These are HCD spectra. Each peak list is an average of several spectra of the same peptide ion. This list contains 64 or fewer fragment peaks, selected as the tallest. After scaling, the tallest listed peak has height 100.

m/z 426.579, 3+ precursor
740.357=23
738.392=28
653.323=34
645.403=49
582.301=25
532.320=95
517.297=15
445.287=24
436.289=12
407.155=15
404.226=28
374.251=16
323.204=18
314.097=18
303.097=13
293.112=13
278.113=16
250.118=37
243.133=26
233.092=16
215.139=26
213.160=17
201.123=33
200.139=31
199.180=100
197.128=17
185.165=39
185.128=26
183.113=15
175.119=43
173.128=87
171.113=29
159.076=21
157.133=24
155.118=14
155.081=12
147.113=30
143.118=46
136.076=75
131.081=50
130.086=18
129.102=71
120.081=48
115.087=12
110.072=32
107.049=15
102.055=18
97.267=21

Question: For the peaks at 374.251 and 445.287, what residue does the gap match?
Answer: The gap amounts to 71.036; the matching residue is alanine (A) at residue mass 71.037.

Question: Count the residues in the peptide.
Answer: Residue count: 11.

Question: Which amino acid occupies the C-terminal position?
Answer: Lysine, i.e. K.

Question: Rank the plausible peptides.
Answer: NYELIISAARK
Confidence in the match: almost certain
Next best: none in contention

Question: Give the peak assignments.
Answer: 102.055 immonium E | 129.102 y1-H2O | 130.086 y1-NH3 | 136.076 immonium Y | 147.113 y1 | 250.118 a2 | 278.113 b2 | 323.204 y6^2 | 374.251 y3 | 407.155 b3 | 436.289 y8^2 | 445.287 y4 | 532.320 y5 | 645.403 y6

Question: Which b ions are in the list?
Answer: b2 and b3.

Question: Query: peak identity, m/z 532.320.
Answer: The ion y5 accounts for m/z 532.320: the last 5 residues (SAARK), charge 1+.

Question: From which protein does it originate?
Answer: Putative glycosyltransferase WbbK (wbbK, P37751), residues 212 to 222.

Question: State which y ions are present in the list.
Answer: y1, y3, y4, y5, y6 and y8.